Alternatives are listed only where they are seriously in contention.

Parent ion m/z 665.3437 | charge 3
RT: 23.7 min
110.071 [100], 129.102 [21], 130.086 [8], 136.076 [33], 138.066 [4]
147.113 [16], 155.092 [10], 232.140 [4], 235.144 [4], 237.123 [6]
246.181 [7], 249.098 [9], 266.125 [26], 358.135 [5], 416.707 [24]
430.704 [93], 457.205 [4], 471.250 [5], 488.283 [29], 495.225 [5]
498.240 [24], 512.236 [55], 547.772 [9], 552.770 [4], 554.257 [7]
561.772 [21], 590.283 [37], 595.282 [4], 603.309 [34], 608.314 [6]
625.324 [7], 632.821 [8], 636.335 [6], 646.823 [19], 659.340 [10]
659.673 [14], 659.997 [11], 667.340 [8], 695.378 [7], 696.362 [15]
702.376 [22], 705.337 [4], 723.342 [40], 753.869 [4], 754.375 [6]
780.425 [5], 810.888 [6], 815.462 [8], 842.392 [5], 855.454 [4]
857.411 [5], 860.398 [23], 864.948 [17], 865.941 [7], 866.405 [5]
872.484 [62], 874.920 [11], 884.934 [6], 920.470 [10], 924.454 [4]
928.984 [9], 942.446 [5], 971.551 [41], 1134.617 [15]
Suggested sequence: HQTQIDHYVGLVN[+0.9840]NQVK, 0.99
Elemental formula: C87H136N26O28
Monoisotopic mass: 1993.0017 Da
Error: +3.8 ppm
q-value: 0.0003
Measured neutral mass: 1993.009 Da
Order taken from the database: T3-I5
Peak labels:
m/z 147.113: y1
m/z 246.181: y2
m/z 488.283: y4
m/z 603.309: y5
m/z 702.376: y6
m/z 815.462: y7
m/z 872.484: y8
m/z 971.551: y9
m/z 1134.617: y10
m/z 636.335: y11^2
m/z 864.948: y15^2
m/z 928.984: y16^2
m/z 266.125: b2
m/z 608.314: b5
m/z 723.342: b6
m/z 860.398: b7
m/z 430.704: b7^2
m/z 512.236: b8^2
m/z 561.772: b9^2
m/z 590.283: b10^2
m/z 646.823: b11^2
m/z 696.362: b12^2
m/z 753.869: b13^2
m/z 810.888: b14^2
m/z 874.920: b15^2
m/z 924.454: b16^2
m/z 129.102: y1-18
m/z 130.086: y1-17
m/z 855.454: y8-17
m/z 920.470: y16-17^2
m/z 249.098: b2-17
m/z 705.337: b6-18
m/z 842.392: b7-18
m/z 552.770: b9-18^2
m/z 866.405: b15-17^2
m/z 659.340: precursor-18^3
m/z 358.135: int. N[+0.9840]NQ
m/z 457.205: int. VN[+0.9840]NQ
m/z 110.071: immonium H
m/z 136.076: immonium Y
m/z 659.673: precursor-18^3 iso1
m/z 754.375: b13^2 iso1

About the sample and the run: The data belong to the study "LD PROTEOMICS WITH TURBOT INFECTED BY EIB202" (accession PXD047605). The sample derives from Scophthalmus maximus. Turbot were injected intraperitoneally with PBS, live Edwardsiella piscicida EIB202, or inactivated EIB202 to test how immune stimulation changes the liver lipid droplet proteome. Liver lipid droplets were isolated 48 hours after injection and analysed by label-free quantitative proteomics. Recorded for this sample: material: liver lipid droplets; time: 48 hours post-injection; treatment: PBS injection (control). The proteins had been digested by trypsin. Fragmentation by HCD; spectra measured on Q Exactive HF.